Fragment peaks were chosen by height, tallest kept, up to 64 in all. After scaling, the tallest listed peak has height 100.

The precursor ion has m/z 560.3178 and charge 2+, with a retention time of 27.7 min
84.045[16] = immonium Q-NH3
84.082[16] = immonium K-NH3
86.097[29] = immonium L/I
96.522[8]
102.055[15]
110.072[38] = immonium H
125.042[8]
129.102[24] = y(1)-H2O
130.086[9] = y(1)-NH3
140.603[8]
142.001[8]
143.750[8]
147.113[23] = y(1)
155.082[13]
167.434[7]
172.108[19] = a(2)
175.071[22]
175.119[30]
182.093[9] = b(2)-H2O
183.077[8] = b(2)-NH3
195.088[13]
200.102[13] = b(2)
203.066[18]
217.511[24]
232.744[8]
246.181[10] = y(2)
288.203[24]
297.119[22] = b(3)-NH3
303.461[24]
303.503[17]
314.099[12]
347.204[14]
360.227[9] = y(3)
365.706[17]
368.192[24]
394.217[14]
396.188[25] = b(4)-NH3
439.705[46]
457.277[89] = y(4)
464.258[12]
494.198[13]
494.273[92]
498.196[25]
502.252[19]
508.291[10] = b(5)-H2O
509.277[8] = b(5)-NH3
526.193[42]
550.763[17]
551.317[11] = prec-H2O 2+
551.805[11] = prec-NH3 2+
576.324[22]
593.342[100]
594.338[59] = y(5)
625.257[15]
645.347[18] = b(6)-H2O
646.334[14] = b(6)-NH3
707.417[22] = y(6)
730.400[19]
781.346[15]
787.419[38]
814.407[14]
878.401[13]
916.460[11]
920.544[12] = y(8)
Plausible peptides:
  QANVLHPNVK: 99%
Chemical formula: C49H82N16O14; Theoretical neutral mass: 1118.6196 Da; Explained intensity: 38%; Measured neutral mass: 1118.621 Da

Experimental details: The sample was obtained from Drosophila melanogaster. The study examines how synthetic foldamers that mimic double-stranded DNA affect the chromatin-bound proteome, with a focus on interference with the origin recognition complex. Drosophila cells were grown with 10 µM foldamer or without foldamer for 48 h, then separated into subcellular fractions for proteomic comparison. For digestion, trypsin was used. Peptides were fragmented with HCD and the spectra were recorded on Q Exactive HF.